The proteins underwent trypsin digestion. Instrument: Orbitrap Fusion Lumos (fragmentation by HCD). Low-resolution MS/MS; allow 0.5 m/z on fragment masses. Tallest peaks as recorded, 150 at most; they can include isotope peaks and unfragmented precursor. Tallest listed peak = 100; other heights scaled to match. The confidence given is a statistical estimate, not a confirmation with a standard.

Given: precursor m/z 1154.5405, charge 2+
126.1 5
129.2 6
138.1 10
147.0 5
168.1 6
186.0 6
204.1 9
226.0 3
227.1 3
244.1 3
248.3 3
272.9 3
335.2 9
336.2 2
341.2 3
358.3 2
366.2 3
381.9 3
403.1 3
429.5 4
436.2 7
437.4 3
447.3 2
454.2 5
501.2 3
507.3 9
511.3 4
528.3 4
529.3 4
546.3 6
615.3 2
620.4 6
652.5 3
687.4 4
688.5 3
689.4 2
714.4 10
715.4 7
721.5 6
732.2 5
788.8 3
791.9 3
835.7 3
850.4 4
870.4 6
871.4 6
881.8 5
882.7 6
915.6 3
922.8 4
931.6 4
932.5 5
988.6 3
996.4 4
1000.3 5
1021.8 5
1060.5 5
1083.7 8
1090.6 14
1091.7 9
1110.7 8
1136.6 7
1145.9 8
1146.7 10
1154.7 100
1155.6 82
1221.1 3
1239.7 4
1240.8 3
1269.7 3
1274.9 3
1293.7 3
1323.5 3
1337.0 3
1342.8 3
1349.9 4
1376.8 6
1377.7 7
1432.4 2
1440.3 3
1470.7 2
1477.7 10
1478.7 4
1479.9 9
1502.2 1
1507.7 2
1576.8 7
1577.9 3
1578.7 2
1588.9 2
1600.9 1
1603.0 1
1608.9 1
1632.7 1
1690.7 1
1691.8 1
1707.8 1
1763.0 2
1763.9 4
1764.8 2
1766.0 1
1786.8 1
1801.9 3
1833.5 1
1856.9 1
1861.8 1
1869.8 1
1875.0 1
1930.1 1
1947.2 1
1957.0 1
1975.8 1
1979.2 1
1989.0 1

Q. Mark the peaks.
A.
| m/z | ion |
|---|---|
| 1477.7 | y13+ |
| 714.4 | b7-H2O+ |
| 507.3 | y5+ |
| 335.2 | y3+ |
| 1145.9 | prec-H2O++ |
| 1110.7 | y10+ |
| 1377.7 | y12+ isotope |
| 1576.8 | y14+ |
| 436.2 | y4+ |
| 1376.8 | y12+ |
| 129.2 | y1-H2O+ |
| 546.3 | b6+ |
| 721.5 | y7+ |
| 620.4 | y6+ |
| 1060.5 | y19++ |
| 881.8 | y15++ |
| 932.5 | b9+ |
| 147.0 | y1+ |
| 1239.7 | y11+ |
| 1478.7 | y13+ isotope |
| 850.4 | y8+ |
| 931.6 | y16++ |
| 529.3 | b6-NH3+ |
| 528.3 | b6-H2O+ |
| 915.6 | b9-NH3+ |
| 988.6 | y17++ |
| 1240.8 | y11+ isotope |
| 1801.9 | b16+ |
| 1577.9 | y14+ isotope |
| 447.3 | b5+ |
| 1763.0 | y15+ |
| 1957.0 | b18-NH3+ |

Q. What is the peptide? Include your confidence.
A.
  TSSGNVWVTHEEMETLATSTK - high

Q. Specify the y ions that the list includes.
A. y1, y3, y4, y5, y6, y7, y8, y10, y11, y12, y13, y14, y15, y16, y17 and y19.

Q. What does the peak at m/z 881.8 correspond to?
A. The peak at m/z 881.8 belongs to y15++, i.e. the last 15 residues (WVTHEEMETLATSTK), charge 2+.

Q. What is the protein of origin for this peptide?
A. Liprin-alpha 4 (Ppfia4, B8QI36), residues 906 to 926.

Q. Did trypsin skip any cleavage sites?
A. It has none.